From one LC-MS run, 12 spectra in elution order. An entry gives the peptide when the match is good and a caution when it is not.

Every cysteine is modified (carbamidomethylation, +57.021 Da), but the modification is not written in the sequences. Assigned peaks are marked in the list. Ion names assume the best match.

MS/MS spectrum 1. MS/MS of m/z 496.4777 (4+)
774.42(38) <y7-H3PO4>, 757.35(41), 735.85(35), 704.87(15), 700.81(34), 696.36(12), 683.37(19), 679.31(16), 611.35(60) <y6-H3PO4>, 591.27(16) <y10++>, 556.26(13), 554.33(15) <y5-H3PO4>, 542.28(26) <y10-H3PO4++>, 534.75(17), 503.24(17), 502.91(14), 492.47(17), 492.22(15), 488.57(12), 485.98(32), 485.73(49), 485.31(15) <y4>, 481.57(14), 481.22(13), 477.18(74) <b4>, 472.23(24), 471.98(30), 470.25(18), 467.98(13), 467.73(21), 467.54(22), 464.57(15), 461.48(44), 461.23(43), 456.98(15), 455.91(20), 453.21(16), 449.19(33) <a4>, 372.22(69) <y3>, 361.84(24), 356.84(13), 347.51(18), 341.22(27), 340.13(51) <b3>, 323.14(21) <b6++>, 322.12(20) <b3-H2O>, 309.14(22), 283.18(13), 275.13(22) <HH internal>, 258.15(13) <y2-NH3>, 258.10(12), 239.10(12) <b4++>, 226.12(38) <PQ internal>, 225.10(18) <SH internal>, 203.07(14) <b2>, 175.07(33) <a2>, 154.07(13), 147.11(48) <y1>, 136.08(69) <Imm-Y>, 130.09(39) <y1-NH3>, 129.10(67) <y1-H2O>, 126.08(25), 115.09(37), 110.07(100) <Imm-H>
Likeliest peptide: DSHHPARTAHYGS(+79.97)LPQK via the M+1 peak
Posterior probability: 90%
Not ruled out: none in contention
Bonds covered: 8 of 16

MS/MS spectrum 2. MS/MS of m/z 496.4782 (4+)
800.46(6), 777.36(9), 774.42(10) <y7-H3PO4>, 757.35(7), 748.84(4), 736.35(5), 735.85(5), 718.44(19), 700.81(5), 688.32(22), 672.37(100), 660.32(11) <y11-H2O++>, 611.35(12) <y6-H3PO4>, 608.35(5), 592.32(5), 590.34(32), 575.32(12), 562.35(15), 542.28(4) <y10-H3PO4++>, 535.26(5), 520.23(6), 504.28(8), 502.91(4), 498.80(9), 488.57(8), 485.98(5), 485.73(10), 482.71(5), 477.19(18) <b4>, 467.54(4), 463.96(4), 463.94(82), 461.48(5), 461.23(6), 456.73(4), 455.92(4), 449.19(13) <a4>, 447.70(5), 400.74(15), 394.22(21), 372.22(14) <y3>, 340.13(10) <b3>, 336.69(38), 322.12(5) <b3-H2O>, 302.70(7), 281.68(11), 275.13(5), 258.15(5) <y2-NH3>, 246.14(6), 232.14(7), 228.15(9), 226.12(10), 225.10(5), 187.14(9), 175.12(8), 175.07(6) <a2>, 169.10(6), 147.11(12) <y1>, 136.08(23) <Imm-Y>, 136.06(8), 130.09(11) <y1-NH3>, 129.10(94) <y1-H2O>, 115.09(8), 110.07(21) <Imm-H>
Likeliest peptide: DSHHPARTAHYGS(+79.97)LPQK via the M+1 peak
Posterior probability: 60%
Not ruled out: none in contention

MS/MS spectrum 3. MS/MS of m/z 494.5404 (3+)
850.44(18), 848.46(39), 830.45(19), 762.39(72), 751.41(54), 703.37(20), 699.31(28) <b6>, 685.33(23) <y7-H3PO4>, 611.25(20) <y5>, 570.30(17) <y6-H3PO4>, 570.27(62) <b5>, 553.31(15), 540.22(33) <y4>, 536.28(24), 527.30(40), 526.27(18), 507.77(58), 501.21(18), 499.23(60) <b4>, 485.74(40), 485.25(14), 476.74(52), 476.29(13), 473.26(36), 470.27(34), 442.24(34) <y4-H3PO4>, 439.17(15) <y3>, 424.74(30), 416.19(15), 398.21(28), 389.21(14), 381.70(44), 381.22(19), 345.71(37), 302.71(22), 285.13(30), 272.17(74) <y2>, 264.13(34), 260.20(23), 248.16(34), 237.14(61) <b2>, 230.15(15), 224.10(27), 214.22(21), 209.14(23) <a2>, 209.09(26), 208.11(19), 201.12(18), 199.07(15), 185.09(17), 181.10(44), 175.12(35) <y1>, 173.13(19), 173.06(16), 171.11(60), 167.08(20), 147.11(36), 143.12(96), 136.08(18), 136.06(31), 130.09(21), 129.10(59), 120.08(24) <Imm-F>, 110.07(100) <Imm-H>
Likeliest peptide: HVFDAEDGATS(+79.97)PR
Posterior probability: 95%
Not ruled out: none in contention
Precursor mass error: +0.7 ppm; Bonds covered: 9 of 12; Peptide ends: one end was not made by the enzyme

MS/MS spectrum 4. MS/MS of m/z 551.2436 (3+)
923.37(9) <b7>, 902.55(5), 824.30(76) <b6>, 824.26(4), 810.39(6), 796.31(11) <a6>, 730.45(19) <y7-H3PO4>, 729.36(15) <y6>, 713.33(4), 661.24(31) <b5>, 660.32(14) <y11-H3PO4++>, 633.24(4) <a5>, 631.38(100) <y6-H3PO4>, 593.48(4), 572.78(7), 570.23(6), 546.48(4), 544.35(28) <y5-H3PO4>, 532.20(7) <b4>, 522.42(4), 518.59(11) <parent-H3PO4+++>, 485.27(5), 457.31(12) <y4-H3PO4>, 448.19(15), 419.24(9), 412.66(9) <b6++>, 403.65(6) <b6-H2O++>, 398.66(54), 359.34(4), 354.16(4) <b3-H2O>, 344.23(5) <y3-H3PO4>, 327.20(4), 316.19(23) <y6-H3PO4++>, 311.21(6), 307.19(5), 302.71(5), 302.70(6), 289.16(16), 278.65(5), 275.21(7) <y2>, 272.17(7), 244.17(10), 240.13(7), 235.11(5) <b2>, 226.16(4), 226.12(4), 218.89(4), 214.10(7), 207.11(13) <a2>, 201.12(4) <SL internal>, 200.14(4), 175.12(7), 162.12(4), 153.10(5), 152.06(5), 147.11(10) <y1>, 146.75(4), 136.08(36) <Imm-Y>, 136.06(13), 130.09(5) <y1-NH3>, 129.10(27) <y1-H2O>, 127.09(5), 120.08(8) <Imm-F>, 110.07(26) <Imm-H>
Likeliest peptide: SFHCEYVSSLS(+79.97)KK
Posterior probability: 95%
Not ruled out: none in contention
Precursor mass error: -1.4 ppm; Bonds covered: 7 of 12; Peptide ends: one end was not made by the enzyme

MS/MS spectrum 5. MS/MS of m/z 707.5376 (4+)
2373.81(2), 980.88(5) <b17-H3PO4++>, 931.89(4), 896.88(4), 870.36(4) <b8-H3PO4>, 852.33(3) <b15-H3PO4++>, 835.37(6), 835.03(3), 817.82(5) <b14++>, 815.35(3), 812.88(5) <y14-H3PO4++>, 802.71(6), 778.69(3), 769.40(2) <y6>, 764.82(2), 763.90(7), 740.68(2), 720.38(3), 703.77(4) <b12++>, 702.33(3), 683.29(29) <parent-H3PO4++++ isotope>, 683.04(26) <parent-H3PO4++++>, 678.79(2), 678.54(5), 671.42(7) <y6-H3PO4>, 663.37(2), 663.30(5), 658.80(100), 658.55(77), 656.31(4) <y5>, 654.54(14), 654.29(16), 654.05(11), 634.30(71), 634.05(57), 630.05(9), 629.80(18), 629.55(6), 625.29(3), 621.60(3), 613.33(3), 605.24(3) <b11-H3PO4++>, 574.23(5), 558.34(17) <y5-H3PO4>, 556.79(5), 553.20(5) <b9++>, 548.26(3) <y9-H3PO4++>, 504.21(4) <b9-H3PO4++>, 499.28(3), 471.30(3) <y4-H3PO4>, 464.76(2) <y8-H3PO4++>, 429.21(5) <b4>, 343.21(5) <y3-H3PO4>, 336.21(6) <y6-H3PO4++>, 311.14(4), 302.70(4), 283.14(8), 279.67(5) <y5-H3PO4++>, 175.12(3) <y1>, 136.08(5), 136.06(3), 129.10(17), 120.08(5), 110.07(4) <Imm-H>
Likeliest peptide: KANDES(+79.97)NEHSDVIDS(+79.97)QELSKVS(+79.97)R
Posterior probability: 95%
Not ruled out: none in contention
Precursor mass error: +2.3 ppm; Bonds covered: 7 of 22

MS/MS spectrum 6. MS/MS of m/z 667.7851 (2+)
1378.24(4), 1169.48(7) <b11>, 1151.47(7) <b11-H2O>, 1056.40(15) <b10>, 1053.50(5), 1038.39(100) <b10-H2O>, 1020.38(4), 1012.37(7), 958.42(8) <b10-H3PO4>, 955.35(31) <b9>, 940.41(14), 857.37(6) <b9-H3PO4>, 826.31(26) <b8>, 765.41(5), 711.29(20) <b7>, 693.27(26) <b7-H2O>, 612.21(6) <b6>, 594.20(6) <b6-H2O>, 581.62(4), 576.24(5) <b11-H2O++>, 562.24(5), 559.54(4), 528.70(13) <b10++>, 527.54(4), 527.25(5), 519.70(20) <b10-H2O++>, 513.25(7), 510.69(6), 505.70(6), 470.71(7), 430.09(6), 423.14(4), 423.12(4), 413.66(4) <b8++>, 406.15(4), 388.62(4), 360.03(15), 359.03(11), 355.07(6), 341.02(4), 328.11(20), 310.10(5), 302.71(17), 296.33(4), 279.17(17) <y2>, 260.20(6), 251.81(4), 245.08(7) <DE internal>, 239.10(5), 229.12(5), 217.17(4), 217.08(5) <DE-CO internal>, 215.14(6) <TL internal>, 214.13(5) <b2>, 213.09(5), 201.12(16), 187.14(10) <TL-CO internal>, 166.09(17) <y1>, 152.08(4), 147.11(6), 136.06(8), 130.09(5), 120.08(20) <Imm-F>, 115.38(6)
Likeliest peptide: RGSS(+79.97)GSVDETLF
Posterior probability: 50%
Not ruled out: RGS(+79.97)SGSVDETLF, probability 45%

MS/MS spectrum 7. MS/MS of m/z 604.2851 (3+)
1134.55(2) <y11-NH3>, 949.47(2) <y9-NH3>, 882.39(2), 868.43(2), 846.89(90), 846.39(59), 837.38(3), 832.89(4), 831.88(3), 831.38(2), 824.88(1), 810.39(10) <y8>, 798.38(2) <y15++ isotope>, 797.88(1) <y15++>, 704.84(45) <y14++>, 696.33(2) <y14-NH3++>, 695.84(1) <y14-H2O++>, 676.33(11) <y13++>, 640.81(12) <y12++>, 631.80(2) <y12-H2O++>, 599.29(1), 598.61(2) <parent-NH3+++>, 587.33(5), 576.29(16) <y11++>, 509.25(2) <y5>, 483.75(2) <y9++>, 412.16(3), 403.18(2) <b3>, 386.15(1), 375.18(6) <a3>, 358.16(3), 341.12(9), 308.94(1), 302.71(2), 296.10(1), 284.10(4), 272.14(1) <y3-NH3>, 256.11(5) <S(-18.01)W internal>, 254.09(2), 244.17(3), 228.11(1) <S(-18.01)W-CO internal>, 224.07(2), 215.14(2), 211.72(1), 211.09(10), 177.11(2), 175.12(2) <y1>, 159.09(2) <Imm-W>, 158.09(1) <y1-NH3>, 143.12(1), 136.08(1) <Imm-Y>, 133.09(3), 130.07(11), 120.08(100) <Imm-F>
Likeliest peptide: FS(-18.01)WGAEGQRPGFGYGGR
Posterior probability: 85%
Not ruled out: none in contention
Precursor mass error: -0.0 ppm; Bonds covered: 9 of 16

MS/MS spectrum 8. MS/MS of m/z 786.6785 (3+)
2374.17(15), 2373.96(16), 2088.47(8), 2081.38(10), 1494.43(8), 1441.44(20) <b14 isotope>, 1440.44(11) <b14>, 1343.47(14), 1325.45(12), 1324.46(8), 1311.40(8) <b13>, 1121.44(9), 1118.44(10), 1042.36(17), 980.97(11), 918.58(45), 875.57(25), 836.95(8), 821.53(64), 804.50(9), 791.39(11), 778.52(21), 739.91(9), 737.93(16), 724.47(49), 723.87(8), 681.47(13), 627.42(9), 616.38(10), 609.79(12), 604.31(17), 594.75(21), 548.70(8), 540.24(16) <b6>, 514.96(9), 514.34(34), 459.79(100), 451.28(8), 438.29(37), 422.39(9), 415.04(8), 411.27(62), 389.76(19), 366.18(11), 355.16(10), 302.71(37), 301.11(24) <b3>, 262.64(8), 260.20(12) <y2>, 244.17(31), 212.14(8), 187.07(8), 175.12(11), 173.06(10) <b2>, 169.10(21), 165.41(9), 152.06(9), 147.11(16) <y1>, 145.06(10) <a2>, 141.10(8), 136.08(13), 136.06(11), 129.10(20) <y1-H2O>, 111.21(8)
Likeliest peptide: GDQPAAS(+79.97)GDSDDDEPPPLPRLK via the M+1 peak
Posterior probability: 30%
Not ruled out: GDQPAASGDS(+79.97)DDDEPPPLPRLK via the M+1 peak, probability 25%

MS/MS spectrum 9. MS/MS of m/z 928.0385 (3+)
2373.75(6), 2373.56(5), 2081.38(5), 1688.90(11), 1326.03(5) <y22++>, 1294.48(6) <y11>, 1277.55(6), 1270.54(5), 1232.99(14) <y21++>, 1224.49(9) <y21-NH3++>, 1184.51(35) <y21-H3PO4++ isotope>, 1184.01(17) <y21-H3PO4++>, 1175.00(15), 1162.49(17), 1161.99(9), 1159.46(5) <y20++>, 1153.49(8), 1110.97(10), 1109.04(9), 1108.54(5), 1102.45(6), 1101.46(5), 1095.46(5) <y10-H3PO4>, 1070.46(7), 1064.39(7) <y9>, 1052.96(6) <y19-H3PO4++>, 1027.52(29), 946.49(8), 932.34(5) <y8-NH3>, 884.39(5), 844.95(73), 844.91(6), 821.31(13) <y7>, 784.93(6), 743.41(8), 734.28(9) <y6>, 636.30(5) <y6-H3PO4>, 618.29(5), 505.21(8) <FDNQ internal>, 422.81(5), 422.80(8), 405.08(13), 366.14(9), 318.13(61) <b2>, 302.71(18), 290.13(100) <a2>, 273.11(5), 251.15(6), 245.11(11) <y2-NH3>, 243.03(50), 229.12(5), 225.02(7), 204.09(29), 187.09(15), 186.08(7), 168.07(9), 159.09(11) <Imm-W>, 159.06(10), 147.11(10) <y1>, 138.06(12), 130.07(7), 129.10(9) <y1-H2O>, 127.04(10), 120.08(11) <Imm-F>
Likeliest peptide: MWFDNQIHEADTTEDQSGTS(+79.97)FDK
Posterior probability: 55%
Not ruled out: MWFDNQIHEADTTEDQSGT(+79.97)SFDK, probability 35%

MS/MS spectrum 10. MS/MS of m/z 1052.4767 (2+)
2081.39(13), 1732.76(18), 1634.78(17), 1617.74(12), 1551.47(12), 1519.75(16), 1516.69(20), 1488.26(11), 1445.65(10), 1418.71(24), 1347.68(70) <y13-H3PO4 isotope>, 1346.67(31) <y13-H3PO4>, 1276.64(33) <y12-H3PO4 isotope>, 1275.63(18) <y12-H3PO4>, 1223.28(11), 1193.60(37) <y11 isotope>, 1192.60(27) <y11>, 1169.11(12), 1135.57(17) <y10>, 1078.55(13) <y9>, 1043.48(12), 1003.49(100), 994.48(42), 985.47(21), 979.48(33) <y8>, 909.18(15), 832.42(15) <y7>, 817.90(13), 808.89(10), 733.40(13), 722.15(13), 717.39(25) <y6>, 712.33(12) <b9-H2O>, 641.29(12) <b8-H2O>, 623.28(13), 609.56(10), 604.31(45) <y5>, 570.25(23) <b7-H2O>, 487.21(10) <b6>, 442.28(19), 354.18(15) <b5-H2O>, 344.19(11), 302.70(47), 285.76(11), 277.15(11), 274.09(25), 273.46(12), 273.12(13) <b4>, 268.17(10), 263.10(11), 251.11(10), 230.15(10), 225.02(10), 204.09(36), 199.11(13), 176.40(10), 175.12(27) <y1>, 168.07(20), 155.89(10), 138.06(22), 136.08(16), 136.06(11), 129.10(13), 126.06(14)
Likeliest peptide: GTGGVDTAAT(+79.97)GGVFDISNLDR via the M+1 peak
Posterior probability: 95%
Not ruled out: none in contention
Bonds covered: 10 of 20

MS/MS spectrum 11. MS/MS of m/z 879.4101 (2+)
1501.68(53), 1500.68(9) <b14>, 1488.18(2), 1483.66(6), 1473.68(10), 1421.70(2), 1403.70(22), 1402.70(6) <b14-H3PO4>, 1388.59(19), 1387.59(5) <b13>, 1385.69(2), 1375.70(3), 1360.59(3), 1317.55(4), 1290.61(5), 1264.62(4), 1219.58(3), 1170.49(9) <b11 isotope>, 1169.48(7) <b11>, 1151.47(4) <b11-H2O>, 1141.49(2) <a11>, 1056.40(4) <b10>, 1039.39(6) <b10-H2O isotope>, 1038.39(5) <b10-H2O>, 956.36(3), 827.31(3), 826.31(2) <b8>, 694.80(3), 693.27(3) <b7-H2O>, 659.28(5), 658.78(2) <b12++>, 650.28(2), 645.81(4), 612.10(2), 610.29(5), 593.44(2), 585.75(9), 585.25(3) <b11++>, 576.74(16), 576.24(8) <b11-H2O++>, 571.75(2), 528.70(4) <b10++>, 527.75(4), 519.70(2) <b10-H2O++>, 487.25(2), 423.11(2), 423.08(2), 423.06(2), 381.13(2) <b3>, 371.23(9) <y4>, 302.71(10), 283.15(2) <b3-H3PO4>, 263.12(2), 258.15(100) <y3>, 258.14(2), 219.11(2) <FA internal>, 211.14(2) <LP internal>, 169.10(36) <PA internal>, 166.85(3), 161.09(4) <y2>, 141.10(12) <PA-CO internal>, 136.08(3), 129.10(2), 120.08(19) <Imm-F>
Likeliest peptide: RGS(+79.97)SGSVDETLFALPAA
Posterior probability: 80%
Not ruled out: RGSSGS(+79.97)VDETLFALPAA, probability 10%; RGSS(+79.97)GSVDETLFALPAA, probability 10%

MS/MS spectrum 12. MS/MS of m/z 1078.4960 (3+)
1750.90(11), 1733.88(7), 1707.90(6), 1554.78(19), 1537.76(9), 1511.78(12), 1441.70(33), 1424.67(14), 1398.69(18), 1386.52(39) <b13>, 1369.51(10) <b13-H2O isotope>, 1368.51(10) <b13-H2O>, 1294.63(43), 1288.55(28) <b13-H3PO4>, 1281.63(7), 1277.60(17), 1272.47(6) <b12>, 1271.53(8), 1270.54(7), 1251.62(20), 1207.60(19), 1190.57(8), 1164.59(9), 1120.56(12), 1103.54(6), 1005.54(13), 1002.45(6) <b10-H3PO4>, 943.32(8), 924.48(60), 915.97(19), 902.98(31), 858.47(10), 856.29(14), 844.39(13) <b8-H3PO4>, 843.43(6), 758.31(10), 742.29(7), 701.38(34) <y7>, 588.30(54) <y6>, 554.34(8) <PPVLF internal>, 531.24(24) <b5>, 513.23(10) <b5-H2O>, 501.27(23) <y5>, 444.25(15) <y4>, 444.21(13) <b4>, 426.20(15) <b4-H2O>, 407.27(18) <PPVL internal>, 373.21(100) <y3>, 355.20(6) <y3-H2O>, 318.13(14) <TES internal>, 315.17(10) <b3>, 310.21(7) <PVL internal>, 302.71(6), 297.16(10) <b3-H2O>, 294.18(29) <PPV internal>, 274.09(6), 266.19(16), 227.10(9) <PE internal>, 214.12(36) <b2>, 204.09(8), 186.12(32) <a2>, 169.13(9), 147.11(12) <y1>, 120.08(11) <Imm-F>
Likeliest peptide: NVTESPS(+79.97)FSAGDNPPVLFSSDFRISGAPEK via the M+1 peak
Posterior probability: 35%
Not ruled out: NVTESPSFS(+79.97)AGDNPPVLFSSDFRISGAPEK via the M+1 peak, probability 30%; NVTESPSFSAGDNPPVLFS(+79.97)SDFRISGAPEK via the M+1 peak, probability 10%; NVTESPSFSAGDNPPVLFSS(+79.97)DFRISGAPEK via the M+1 peak, probability 10%

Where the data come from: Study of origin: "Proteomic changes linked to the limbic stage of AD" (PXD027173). Sample: Homo sapiens. Sample conditions: material: brain tissue, hippocampal formation; clinical group: Alzheimer's disease (Braak stage III-IV); extract: Fe(III)-IMAC phosphopeptide enrichment. Cleaved with trypsin. Spectra were acquired by HCD fragmentation; the instrument was Q Exactive HF.